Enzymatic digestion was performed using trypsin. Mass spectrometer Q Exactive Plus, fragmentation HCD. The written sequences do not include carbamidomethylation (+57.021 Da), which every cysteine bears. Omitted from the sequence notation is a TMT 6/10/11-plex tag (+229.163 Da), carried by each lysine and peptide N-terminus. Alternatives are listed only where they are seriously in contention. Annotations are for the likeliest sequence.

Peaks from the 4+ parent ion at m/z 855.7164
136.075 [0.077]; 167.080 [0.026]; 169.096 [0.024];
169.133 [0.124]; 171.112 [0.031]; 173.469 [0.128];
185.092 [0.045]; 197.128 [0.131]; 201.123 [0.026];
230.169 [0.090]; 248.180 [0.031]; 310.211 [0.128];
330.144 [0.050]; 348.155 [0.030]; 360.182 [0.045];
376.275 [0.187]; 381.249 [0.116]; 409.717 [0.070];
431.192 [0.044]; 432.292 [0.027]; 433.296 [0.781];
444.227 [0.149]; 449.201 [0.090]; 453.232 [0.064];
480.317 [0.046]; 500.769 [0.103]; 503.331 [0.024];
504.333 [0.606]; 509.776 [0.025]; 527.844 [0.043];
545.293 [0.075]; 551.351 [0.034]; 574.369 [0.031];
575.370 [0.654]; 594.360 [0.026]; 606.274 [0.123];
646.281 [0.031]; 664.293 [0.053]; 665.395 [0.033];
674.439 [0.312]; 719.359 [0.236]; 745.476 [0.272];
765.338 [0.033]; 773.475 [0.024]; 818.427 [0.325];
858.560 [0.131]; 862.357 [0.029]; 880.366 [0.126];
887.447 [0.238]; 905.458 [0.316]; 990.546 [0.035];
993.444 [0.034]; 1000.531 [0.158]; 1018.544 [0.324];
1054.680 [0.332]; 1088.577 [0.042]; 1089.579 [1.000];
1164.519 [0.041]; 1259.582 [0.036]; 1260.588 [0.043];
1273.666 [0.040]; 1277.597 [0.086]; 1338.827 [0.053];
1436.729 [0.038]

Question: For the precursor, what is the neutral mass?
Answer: The value is 3418.836 Da, the product of (m/z − 1.00728) and 4.

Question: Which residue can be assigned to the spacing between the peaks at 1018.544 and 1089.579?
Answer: Delta = 71.035; match: alanine (A) (residue mass 71.037).

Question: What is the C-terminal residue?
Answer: K = lysine.

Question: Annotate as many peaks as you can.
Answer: y1 +K at 376.275, y2 +G at 433.296, y3 +A at 504.333, y4 +A at 575.370, y5 +V at 674.439, y6 +A at 745.476, y7 +L at 858.560, y9 +PV at 1054.680, y9++ at 527.844, y13 at 1338.827, b3 +SCE at 606.274, b4 +L at 719.359, b5 +V at 818.427, b6 +S at 905.458, b7 +L at 1018.544, b8 +A at 1089.579, b10 +PS at 1273.666, b11 +Y at 1436.729, b6-H2O at 887.447, b7-H2O at 1000.531, a7 at 990.546, internal-PS-H2O at 167.080, internal-AP at 169.096, internal-PV-CO at 169.133, internal-IG at 171.112, internal-PS at 185.092, internal-PV at 197.128, internal-SL at 201.123, internal-LPV at 310.211, internal-PSY-H2O at 330.144, internal-PSY at 348.155, internal-PVLA at 381.249, internal-PSYT at 449.201, internal-PVLAV at 480.317, internal-PVLAVA at 551.351, internal-PSYTSQ at 664.293, Imm-Y at 136.075, intact tag at 230.169

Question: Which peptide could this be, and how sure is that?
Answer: SCELVSLAPSYTSQTDIGGGLPVLAVAAGK
P(correct): 0.99